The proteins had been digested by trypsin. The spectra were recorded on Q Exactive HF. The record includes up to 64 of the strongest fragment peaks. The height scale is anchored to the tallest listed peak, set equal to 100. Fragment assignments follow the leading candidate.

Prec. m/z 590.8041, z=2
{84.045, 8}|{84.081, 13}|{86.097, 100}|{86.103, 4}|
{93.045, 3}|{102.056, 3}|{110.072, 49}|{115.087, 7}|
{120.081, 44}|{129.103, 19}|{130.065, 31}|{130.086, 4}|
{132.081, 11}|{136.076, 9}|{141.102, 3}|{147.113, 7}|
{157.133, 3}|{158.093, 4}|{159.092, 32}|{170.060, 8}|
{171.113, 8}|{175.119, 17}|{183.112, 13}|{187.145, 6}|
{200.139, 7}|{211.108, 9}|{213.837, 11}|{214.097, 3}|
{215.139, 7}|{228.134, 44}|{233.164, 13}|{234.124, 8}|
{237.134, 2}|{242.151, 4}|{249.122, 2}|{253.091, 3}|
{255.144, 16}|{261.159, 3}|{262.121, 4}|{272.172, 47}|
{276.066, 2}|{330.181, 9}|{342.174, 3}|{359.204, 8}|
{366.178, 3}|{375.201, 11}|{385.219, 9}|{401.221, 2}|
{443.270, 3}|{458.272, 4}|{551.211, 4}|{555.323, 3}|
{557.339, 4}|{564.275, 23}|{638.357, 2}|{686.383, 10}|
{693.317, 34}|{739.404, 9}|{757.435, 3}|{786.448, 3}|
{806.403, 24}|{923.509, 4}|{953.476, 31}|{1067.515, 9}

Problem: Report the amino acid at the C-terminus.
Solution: That is arginine (R).

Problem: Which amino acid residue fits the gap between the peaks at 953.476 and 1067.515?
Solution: The residue mass of asparagine (N) is 114.043, which matches the gap of 114.039.

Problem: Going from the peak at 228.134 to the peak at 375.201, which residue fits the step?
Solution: Observed 147.067, residue mass 147.068, matched to phenylalanine (F).

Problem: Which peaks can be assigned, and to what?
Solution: y(1) +R = 175.119; y(2) +P = 272.172; y(4) +YE = 564.275; y(5) +E = 693.317; y(6) +I = 806.403; y(7) +F = 953.476; y(8) +N = 1067.515; b(2) +IN = 228.134; b(3) +F = 375.201; y(1)-NH3 = 158.093; y(2)-NH3 = 255.144; b(2)-NH3 = 211.108; a(2) = 200.139; FI-CO internal = 233.164; NF-CO internal = 234.124; FI internal = 261.159; NF internal = 262.121; immonium E-H2O = 84.045; immonium L/I = 86.097; immonium E = 102.056; immonium F = 120.081; immonium Y = 136.076

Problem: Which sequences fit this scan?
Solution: INFIEYEPR, 0.99